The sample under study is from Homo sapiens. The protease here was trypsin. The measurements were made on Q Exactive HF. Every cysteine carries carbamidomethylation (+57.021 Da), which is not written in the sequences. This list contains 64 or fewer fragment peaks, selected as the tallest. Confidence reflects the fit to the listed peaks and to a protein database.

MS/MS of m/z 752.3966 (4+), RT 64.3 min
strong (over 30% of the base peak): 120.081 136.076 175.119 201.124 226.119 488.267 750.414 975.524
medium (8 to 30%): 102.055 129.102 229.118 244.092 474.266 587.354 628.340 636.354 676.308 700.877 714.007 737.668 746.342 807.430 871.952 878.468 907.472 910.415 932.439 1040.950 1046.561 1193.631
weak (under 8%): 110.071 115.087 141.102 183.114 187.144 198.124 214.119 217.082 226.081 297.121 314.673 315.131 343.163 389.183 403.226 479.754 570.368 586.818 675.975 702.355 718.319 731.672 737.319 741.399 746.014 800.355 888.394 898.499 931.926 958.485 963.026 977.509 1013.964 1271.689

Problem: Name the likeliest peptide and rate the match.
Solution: KAGLSLKDMDLVEVNEAFAPQYLAVER (confidence 99%)

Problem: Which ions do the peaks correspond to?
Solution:
102.055: imm. E
120.081: b(3)-H2O²⁺
136.076: imm. Y
175.119: y(1)
183.114: b(2)-NH3
198.124: internal-PQ-CO
201.124: internal-LS
214.119: internal-VN
226.081: internal-NE-H2O
226.119: internal-PQ
229.118: internal-DL
244.092: internal-NE
297.121: internal-NEA-H2O
315.131: internal-NEA
343.163: internal-EVN
389.183: internal-PQY
403.226: y(3)
474.266: y(4)
479.754: y(8)-NH3²⁺
488.267: y(8)²⁺
586.818: b(11)²⁺
587.354: y(5)
636.354: b(12)²⁺
700.877: b(13)²⁺
741.399: b(14)-H2O²⁺
750.414: y(6)
807.430: b(15)²⁺
871.952: b(16)²⁺
878.468: y(7)
907.472: b(17)²⁺
975.524: y(8)
1046.561: y(9)
1193.631: y(10)
1271.689: b(12)

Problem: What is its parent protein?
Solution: 3-ketoacyl-CoA thiolase, mitochondrial (ACAA2, P42765), residues 306 to 332.

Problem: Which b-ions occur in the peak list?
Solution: b11, b12, b13, b15, b16 and b17.

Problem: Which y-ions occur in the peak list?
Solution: y1, y3, y4, y5, y6, y7, y8, y9 and y10.

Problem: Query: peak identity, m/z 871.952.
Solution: The ion b(16)²⁺ accounts for m/z 871.952: the first 16 residues (KAGLSLKDMDLVEVNE), charge 2+.